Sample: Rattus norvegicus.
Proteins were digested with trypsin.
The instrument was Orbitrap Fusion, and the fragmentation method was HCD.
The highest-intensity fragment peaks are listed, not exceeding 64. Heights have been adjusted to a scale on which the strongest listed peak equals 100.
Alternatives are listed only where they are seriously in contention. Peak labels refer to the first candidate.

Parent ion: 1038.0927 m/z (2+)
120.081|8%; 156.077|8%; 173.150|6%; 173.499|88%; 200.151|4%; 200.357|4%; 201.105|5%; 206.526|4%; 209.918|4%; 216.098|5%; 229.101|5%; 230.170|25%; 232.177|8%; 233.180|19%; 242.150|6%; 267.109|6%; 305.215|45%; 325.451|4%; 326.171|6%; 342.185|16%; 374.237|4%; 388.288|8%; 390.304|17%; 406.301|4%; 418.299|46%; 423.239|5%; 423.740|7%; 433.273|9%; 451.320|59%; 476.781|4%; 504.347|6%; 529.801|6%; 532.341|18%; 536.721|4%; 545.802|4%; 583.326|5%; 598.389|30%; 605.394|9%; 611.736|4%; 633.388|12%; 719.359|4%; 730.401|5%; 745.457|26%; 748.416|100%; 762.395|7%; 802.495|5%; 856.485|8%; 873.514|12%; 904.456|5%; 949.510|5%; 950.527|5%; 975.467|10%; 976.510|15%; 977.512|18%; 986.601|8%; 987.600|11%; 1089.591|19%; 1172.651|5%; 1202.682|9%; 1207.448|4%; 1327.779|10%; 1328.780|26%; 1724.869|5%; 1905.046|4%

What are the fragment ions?
mz,ion
120.081,imm. F
201.105,PM-CO internal
216.098,NT internal
229.101,PM internal
242.150,LQ internal
305.215,whole tag
342.185,PML internal
390.304,a1
418.299,b1
451.320,y1
504.347,a2
532.341,b2
583.326,PMLLQ internal
598.389,y2
605.394,a3
633.388,b3
730.401,b4-H2O
745.457,y3
748.416,b4
856.485,y4-NH3
873.514,y4
976.510,b6
977.512,b6 iso1
986.601,y5
1089.591,b7
1202.682,b8
1327.779,y8

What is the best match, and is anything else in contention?
[TMTpro]-LNTDPMLLQFFK[TMTpro]
Conf.: 0.99
Close rivals: n/a

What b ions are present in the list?
b1, b2, b3, b4, b6, b7 and b8.